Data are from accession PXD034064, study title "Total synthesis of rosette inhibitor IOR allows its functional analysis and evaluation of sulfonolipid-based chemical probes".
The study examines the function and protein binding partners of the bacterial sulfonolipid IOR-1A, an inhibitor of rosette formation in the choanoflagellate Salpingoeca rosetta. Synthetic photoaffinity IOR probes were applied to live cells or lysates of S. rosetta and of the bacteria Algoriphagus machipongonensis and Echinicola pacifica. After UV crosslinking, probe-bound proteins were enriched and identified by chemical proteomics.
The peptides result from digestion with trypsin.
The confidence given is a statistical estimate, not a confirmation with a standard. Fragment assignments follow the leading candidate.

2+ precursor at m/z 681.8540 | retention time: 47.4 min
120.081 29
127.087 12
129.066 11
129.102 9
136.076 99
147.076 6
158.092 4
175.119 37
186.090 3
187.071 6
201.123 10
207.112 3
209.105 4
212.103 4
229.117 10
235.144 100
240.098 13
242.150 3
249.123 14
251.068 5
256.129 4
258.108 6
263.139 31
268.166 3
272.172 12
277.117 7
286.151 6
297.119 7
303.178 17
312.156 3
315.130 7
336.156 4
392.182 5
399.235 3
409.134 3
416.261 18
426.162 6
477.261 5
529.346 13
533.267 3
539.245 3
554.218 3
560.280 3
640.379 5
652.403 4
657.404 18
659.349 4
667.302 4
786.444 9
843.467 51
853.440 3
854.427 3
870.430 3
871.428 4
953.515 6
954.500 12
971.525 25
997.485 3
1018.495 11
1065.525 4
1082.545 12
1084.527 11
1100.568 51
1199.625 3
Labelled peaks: immonium Y (136.076), y1-NH3+ (158.092), y1+ (175.119), internal GE (187.071), internal VE-CO (201.123), internal VE (229.117), a2+ (235.144), internal EQ-H2O (240.098), internal QL (242.150), internal EQ (258.108), b2+ (263.139), y2-NH3+ (286.151), internal EQG-H2O (297.119), y2+ (303.178), internal EQG (315.130), b3+ (392.182), y3-NH3+ (399.235), y3+ (416.261), y8-H2O++ (477.261), y4+ (529.346), y5-NH3+ (640.379), y5+ (657.404), y6+ (786.444), y7+ (843.467), y8-H2O+ (953.515), y8-NH3+ (954.500), y8+ (971.525), y9+ (1100.568)
Peptide matches: {"YVEQGEQLLQR": "99%"}
Mods: none | Chemical formula: C59H95N17O20 | Mass error: -0.4 ppm | From protein: Uncharacterized protein (PTSG_12249, F2U9D6) | Protein positions: 270-280 | Observed mass: 1361.693 Da | Residues the ladder does not order: Y1-V2